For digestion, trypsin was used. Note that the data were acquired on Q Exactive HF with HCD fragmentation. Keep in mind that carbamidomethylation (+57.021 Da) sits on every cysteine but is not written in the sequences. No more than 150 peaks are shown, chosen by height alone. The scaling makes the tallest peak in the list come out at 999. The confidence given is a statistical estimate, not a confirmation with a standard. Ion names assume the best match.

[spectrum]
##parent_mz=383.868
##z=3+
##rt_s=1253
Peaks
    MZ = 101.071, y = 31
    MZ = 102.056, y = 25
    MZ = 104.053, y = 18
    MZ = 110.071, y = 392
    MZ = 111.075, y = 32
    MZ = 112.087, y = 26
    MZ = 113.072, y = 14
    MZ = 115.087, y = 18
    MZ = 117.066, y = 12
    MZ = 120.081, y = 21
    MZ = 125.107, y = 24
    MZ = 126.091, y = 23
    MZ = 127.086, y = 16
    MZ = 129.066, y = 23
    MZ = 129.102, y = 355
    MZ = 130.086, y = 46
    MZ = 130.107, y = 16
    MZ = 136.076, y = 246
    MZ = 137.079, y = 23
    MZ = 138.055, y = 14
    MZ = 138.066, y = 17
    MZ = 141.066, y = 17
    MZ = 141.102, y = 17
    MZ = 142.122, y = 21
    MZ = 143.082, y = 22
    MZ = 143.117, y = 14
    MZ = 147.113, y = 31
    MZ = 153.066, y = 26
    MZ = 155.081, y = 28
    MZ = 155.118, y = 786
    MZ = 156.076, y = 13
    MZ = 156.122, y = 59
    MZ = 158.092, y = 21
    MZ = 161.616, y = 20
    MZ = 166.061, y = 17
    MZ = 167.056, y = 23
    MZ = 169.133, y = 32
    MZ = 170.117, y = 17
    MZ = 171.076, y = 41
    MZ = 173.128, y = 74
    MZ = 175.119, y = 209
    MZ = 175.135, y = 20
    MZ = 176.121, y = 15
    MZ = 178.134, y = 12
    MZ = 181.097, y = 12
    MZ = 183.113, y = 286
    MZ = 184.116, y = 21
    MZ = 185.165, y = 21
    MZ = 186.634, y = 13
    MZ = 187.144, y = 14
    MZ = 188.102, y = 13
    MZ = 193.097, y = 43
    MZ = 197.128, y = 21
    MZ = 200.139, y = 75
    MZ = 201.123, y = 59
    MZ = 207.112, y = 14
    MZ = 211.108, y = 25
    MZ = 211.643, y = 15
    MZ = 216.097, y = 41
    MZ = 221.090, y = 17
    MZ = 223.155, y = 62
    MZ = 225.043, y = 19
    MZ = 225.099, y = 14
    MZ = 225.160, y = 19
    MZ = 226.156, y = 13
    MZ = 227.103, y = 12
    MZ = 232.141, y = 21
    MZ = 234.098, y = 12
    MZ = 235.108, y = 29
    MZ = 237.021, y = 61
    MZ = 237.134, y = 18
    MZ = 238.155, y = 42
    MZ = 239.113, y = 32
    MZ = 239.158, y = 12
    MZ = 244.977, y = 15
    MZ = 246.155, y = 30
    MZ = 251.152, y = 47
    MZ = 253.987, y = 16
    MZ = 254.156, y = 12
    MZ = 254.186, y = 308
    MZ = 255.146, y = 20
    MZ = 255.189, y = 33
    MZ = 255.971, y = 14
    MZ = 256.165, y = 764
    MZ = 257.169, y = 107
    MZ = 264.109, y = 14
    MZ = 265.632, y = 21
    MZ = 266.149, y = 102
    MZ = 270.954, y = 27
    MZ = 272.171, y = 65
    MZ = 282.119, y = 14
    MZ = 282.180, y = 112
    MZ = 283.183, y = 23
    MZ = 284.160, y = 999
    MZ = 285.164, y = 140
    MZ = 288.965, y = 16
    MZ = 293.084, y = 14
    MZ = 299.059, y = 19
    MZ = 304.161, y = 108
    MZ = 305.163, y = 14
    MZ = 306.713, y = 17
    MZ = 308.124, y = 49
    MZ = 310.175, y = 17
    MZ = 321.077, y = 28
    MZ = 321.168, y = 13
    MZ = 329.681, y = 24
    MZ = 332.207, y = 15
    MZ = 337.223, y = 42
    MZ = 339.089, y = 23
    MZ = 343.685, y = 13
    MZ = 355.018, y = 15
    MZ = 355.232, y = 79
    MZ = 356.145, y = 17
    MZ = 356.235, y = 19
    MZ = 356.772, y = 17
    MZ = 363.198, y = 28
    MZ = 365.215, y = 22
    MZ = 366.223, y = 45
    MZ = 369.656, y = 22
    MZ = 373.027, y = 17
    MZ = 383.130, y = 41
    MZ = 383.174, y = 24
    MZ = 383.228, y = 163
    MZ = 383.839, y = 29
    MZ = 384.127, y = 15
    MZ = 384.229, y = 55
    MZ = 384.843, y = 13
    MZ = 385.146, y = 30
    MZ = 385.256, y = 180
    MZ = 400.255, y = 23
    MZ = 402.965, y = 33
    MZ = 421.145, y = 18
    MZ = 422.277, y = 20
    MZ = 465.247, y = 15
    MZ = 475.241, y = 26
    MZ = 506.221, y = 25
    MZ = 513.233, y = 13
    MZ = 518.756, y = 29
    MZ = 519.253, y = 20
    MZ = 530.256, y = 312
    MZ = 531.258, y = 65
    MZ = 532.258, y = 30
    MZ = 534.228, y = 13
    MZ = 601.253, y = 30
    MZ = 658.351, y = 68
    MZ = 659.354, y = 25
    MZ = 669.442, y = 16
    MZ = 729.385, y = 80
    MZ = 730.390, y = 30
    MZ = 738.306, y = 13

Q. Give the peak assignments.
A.
175.119 → y1 +R
304.161 → y2 +E
530.256 → y4 +PE
265.632 → y4²⁺
658.351 → y5 +K
329.681 → y5²⁺
729.385 → y6 +A
475.241 → y8²⁺ +GY
518.756 → y9²⁺ +S
201.123 → b2 +LS
158.092 → y1-NH3
513.233 → y4-NH3
321.168 → y5-NH3²⁺
183.113 → b2-H2O
173.128 → a2
308.124 → SGY internal
356.145 → PEE internal
102.056 → imm E
112.087 → imm R-NH3
136.076 → imm Y
137.079 → imm Y+i
176.121 → y1+i
184.116 → b2-H2O+i
305.163 → y2+i
519.253 → y9²⁺+i
531.258 → y4+i
532.258 → y4+2i
659.354 → y5+i
730.390 → y6+i

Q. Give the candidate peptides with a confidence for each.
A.
#1 LSGYAKPEER (99%)

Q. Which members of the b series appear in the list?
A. b2.

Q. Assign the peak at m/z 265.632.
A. At m/z 265.632 the ion is y4²⁺, which denotes the last 4 residues (PEER), charge 2+.

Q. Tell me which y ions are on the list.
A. y1, y2, y4, y5, y6, y8 and y9.